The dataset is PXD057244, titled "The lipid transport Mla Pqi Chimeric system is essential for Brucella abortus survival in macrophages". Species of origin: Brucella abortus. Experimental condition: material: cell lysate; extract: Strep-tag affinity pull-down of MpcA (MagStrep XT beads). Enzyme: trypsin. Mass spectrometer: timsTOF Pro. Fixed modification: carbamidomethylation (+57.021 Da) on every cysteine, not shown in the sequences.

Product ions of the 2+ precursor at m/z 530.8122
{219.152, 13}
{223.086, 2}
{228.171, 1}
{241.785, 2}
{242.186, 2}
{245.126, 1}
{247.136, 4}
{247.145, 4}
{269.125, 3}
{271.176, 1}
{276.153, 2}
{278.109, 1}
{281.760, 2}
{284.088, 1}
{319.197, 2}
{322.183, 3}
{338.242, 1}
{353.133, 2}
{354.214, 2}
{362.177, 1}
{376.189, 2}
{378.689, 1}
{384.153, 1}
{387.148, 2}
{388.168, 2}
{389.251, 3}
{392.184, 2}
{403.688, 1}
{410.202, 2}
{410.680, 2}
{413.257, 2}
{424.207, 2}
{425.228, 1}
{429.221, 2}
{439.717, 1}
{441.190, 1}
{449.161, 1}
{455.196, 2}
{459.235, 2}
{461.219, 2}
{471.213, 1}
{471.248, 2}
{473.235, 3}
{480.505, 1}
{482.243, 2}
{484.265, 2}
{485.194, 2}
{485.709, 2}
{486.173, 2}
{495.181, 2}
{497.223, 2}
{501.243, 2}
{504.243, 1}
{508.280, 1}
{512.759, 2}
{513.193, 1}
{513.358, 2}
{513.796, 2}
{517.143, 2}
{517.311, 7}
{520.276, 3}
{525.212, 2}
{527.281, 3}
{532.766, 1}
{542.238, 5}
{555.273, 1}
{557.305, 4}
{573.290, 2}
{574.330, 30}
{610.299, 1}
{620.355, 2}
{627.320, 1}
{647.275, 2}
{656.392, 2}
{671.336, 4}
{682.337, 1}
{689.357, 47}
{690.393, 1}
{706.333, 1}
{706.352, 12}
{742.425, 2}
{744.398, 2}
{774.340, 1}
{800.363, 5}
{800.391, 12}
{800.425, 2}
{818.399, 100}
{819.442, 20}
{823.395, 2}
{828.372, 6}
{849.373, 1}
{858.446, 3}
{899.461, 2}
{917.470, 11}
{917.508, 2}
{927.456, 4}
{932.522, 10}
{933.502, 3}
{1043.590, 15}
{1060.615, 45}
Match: KIIWNSATK
Confidence: high, 90%
Modified residues: none; Chemical formula: C49H81N13O13; Monoisotopic mass: 1059.6077 Da; Precursor mass error: +2.0 ppm; Intensity explained: 20%; Bond coverage: 5 of 8; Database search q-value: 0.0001; Neutral mass: 1059.610 Da
Fragment matches:
y_3 +ATK: 319.20
y_5 +NS: 520.28
y_6 +W: 706.35
y_7 +I: 819.44
y_8 +I: 932.52
b_2 +KI: 242.19
b_4++ +IW: 271.18
b_6 +NS: 742.43
b_3-NH3: 338.24
p: 1060.62